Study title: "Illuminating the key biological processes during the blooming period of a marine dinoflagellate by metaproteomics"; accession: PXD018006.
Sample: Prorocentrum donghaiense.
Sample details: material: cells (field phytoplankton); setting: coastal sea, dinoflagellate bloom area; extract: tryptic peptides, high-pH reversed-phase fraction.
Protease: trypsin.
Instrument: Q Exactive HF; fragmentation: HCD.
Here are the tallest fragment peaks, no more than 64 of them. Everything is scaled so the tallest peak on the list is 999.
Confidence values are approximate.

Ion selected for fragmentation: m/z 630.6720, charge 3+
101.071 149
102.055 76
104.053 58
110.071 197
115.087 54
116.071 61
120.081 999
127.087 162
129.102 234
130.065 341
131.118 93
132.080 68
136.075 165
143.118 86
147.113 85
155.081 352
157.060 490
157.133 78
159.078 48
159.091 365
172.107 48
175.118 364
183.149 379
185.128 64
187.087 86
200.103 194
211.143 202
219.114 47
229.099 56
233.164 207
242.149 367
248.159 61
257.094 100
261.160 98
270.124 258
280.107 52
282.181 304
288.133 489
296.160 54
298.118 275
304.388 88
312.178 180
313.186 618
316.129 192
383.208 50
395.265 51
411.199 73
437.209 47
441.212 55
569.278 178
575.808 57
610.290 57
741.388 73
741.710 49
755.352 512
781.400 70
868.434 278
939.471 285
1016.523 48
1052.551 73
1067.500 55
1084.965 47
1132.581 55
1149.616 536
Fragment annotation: y1 = 175.118 | y2 = 312.178 | y3 = 441.212 | y4 = 569.278 | y5 = 755.352 | y6 = 868.434 | y7 = 939.471 | y8 = 1052.551 | y9 = 1149.616 | b2 = 316.129 | b6 = 741.388 | y9-17 = 1132.581 | b2-18 = 298.118 | b3-18 = 411.199 | b5-18 = 610.290 | a1 = 102.055 | a2 = 288.133 | ALP internal = 282.181 | LQA internal = 313.186 | ALPL internal = 395.265 | imm(Q) = 101.071 | imm(H) = 110.071 | imm(W) = 159.091
First choice: EWLQALPLAIWQEHR (very strong)
Modified residues: none
Chemical formula: C89H132N24O22
Monoisotopic mass: 1888.9948 Da
Explained intensity: 47%
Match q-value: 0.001
Source protein: Uncharacterized protein (PCOR1329_LOCUS60478, A0ABN9VUL0)
Order taken from the database: E1-W2, L3-L6